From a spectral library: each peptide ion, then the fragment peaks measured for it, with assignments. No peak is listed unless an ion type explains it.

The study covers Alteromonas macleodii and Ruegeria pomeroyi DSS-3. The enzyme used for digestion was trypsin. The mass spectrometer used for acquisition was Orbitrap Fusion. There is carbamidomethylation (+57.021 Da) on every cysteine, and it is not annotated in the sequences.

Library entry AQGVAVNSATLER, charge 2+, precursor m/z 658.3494
175.118  31 [y1]
183.076  31 [b2-17]
186.087  6 [QG internal]
200.103  69 [b2]
215.139  5 [TL internal]
228.134  17 [GVA internal]
240.097  12 [b3-17]
257.124  53 [b3]
285.155  6 [QGV internal]
328.198  16 [a4]
339.165  10 [b4-17]
356.193  6 [b4]
518.293  6 [y4]
676.356  16 [y6]
790.402  58 [y7]
889.473  44 [y8]
960.509  100 [y9]
1059.567  19 [y10]
1116.595  73 [y11]
Reliability: almost certain, 99%

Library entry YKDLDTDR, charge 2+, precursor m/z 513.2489
175.119  34 [y1]
301.151  7 [y5-18(2+)]
391.194  33 [y3]
407.189  11 [b3]
431.716  24 [y7(2+)]
619.305  39 [y5]
734.333  100 [y6]
Reliability: almost certain, 99%

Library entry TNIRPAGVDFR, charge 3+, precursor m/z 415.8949
158.092  7 [y1-17]
175.119  28 [y1]
216.097  9 [b2]
305.160  7 [y2-17]
322.186  100 [y2]
437.213  15 [y3]
459.252  5 [y8(2+)]
468.256  4 [b4-17]
515.793  12 [y9(2+)]
564.300  8 [y10-17(2+)]
572.814  15 [y10(2+)]
593.302  6 [y5]
664.336  4 [y6]
693.365  7 [b7-17]
761.392  15 [y7]
Reliability: almost certain, 99%

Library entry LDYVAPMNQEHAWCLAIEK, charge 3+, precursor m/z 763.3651
201.123  40 [a2]
229.118  86 [b2]
258.144  57 [y2-18]
276.155  53 [y2]
378.165  44 [DYV internal]
389.238  39 [y3]
392.181  100 [b3]
460.276  31 [y4]
733.394  21 [y6]
863.904  96 [y14(2+)]
899.422  60 [y15(2+)]
919.468  26 [y7]
990.505  27 [y8]
1127.569  31 [y9]
Reliability: almost certain, 99%